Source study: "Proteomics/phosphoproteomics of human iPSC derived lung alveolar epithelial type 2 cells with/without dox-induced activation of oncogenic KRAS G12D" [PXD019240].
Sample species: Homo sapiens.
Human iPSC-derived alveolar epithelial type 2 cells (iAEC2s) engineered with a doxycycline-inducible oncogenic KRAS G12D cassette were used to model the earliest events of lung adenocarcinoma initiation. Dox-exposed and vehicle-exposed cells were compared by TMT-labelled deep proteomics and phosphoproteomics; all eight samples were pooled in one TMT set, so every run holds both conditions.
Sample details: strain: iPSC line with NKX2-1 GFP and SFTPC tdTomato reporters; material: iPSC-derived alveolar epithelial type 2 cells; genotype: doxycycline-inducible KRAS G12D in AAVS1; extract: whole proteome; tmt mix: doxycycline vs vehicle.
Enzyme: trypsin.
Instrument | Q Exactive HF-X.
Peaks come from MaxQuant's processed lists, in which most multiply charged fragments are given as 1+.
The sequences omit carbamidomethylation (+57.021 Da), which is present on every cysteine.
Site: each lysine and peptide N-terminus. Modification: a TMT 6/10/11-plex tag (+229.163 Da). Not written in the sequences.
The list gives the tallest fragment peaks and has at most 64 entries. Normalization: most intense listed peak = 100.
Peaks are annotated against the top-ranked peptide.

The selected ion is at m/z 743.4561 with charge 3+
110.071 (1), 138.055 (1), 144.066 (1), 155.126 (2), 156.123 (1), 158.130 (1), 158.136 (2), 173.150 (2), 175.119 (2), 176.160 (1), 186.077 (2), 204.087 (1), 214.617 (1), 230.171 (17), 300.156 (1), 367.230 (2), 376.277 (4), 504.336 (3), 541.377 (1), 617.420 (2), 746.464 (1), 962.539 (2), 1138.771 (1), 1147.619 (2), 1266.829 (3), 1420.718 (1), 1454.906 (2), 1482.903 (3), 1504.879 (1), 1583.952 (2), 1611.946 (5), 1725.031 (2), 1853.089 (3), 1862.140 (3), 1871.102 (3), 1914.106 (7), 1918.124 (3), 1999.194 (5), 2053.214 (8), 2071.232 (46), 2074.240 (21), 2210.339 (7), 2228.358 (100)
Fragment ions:
m/z 376.28: y1
m/z 504.34: y2
m/z 617.42: y3
m/z 746.46: y4
m/z 962.54: y6
m/z 1147.62: y8
m/z 1504.88: y9
m/z 1862.14: y10
m/z 367.23: b1
m/z 541.38: b3++
m/z 1138.77: b4
m/z 1266.83: b5
m/z 1482.90: b7
m/z 1611.95: b8
m/z 1725.03: b9
m/z 1853.09: b10
m/z 1454.91: a7
m/z 1583.95: a8
m/z 2228.36: p
m/z 110.07: imm H
m/z 230.17: intact tag
Rank 1: HKKGQSEEIQK [90%]
Modified residues: only the fixed ones
Molecular formula: C87[13C]16H174N22[15N]4O27
Calculated monoisotopic mass: 2227.3460 Da
Backbone bonds with an ion: 9 of 10
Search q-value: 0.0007